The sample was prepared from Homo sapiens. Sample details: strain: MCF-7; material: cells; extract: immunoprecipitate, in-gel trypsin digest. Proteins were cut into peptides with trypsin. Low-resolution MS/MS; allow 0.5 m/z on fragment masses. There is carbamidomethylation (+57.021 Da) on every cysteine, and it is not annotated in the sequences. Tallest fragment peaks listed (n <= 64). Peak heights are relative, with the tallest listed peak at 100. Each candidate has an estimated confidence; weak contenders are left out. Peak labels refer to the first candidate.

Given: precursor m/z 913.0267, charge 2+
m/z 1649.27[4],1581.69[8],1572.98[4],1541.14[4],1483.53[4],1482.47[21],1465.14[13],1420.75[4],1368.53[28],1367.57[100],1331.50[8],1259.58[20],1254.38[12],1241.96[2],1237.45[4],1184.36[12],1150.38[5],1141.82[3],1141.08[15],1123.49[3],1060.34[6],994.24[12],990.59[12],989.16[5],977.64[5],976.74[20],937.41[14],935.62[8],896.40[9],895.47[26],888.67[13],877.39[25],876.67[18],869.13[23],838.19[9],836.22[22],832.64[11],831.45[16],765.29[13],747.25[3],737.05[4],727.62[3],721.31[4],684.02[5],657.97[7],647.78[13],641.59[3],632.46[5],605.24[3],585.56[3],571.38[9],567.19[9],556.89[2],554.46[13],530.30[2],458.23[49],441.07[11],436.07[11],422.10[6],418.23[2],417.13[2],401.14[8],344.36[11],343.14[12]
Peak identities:
- b13, 1367.57
- y4, 458.23
- b13 iso1, 1368.53
- b8, 836.22
- b14, 1482.47
- y12, 1259.58
- y7, 831.45
- b9, 937.41
- b7, 765.29
- b10, 994.24
- b12, 1254.38
- y3, 343.14
- y4-NH3, 441.07
- y5, 571.38
- y10, 1060.34
- b14 iso1, 1483.53
- b12-NH3, 1237.45
- y14-H2O++, 721.31
- b7-H2O, 747.25
- b11-H2O, 1123.49
Suggested sequence: [Delta:H(2)C(2)]-LLLEAQAATGFLLDPVK
Confidence in the match: 90%
Modifications: an acetaldehyde adduct on the N-terminus | Error: -0.5 ppm | Cleavages seen: 8 of 16 | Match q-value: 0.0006 | Source protein: Plectin (PLEC, Q15149) | Protein positions: 3859-3875 | Observed mass: 1824.039 Da | Stretches of unproven order: L1-A5, Q6-A7, F11-L12, P15-K17